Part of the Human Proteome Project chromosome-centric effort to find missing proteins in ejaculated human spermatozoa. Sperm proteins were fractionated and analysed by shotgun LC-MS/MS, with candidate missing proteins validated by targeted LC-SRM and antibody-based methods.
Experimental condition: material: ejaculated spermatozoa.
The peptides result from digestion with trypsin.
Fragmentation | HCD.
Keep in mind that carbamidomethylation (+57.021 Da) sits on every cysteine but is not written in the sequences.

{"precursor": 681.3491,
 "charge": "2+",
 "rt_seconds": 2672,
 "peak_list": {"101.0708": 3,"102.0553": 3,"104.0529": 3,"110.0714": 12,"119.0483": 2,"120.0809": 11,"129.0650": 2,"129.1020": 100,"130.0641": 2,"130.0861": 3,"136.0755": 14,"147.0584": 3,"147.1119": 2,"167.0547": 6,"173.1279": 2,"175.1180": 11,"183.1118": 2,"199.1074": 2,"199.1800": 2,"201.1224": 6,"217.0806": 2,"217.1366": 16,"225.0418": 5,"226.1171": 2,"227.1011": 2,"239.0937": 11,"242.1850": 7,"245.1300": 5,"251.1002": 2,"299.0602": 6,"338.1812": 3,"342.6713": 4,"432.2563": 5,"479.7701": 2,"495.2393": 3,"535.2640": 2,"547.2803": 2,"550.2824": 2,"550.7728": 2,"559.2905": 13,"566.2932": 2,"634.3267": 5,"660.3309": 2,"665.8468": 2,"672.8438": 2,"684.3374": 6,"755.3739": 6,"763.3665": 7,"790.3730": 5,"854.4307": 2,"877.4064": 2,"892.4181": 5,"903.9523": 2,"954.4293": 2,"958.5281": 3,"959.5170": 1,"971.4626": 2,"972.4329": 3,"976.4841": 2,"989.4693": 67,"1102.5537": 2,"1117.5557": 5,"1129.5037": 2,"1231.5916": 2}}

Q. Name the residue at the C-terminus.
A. It is arginine (R).

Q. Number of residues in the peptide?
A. Length: 11 residues.

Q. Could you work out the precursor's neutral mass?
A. 1360.684 Da [(m/z − 1.00728) × 2].

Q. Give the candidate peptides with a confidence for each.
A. MLKPEEVLSCR (confident)

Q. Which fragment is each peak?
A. 102.0553 [Imm-E]; 104.0529 [Imm-M]; 175.1180 [y1]; 217.1366 [a2]; 245.1300 [b2]; 495.2393 [y8(2+)]; 535.2640 [y4]; 550.2824 [y9-18(2+)]; 550.7728 [y9-17(2+)]; 559.2905 [y9(2+)]; 634.3267 [y5]; 672.8438 [p-17(2+)]; 763.3665 [y6]; 892.4181 [y7]; 971.4626 [y8-18]; 972.4329 [y8-17]; 989.4693 [y8]; 1117.5557 [y9]

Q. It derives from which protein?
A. Uncharacterized protein C16orf78 (C16orf78, Q8WTQ4), residues 207 to 217.

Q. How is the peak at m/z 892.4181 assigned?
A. m/z 892.4181 = y7; the last 7 residues (EEVLSCR), charge 1+.